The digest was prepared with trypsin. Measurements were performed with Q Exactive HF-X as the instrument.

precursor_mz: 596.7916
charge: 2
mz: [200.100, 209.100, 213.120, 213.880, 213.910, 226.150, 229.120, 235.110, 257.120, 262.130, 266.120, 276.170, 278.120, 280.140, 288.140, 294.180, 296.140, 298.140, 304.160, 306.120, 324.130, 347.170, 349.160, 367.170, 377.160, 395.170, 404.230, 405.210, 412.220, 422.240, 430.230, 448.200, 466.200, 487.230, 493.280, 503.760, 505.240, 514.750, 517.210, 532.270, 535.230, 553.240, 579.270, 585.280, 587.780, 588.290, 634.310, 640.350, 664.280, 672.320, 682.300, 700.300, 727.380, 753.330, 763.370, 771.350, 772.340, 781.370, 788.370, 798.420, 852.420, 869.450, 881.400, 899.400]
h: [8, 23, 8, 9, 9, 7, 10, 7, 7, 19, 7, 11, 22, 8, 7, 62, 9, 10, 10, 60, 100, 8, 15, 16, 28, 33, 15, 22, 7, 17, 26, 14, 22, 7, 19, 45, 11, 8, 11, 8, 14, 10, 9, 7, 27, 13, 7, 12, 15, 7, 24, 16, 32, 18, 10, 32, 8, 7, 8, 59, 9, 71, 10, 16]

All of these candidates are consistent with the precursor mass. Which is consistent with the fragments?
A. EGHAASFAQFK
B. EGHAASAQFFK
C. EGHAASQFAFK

A fits best. The matched b and y ions number 16 for A, 12 for B and 12 for C.

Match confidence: near certain
Peak assignments: 294.18 (y2); 422.24 (y3); 493.28 (y4); 640.35 (y5); 727.38 (y6); 798.42 (y7); 869.45 (y8); 503.76 (y9 2+); 532.27 (y10 2+); 324.13 (b3); 395.17 (b4); 466.20 (b5); 553.24 (b6); 700.30 (b7); 771.35 (b8); 899.40 (b9); 276.17 (y2-H2O); 404.23 (y3-H2O); 405.21 (y3-NH3); 852.42 (y8-NH3); 306.12 (b3-H2O); 377.16 (b4-H2O); 448.20 (b5-H2O); 535.23 (b6-H2O); 682.30 (b7-H2O); 753.33 (b8-H2O); 881.40 (b9-H2O); 296.14 (a3); 367.17 (a4); 587.78 (prec-H2O 2+); 235.11 (int. SF); 280.14 (int. HAA); 347.17 (int. FAQ)